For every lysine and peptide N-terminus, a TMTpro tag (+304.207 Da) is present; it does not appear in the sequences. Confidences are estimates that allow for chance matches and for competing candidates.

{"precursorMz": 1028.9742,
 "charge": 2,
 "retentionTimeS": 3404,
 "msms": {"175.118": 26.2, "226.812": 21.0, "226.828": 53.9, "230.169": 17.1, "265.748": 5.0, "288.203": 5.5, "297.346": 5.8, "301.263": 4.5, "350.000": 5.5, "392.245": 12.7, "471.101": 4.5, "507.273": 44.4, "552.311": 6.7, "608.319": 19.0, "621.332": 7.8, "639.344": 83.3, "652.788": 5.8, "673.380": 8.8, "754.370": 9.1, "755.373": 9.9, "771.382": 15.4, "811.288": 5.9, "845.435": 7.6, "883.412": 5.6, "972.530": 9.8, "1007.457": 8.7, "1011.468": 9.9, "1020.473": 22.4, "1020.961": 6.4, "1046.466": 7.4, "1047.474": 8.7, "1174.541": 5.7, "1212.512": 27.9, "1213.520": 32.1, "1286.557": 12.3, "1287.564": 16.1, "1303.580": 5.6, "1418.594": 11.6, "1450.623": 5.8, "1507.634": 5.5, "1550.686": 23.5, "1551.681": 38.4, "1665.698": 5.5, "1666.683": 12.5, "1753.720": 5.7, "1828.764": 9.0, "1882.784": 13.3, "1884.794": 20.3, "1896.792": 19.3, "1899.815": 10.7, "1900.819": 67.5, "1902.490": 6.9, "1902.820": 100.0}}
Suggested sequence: SDTYGW(diox)QEDSTYIR 0.90
Formula: C83[13C]7H130N20[15N]2O33
Error: -0.4 ppm
Backbone bonds with an ion: 11 of 13
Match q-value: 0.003
Order not fixed by the main ion series: G5-W6, T11-Y12
What each peak is:
m/z 175.118: y1
m/z 288.203: y2
m/z 392.245: b1
m/z 507.273: b2
m/z 552.311: y4
m/z 608.319: b3
m/z 621.332: y5-H2O
m/z 639.344: y5
m/z 754.370: y6
m/z 771.382: b4
m/z 883.412: y7
m/z 1011.468: y8
m/z 1046.466: b6
m/z 1047.474: b6 13C
m/z 1174.541: b7
m/z 1212.512: y9-NH3
m/z 1213.520: y9-NH3 13C
m/z 1286.557: y10
m/z 1287.564: y10 13C
m/z 1303.580: b8
m/z 1418.594: b9
m/z 1550.686: y12
m/z 1551.681: y12 13C
m/z 1665.698: y13

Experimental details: Enzyme: trypsin. Acquired on Orbitrap Fusion Lumos.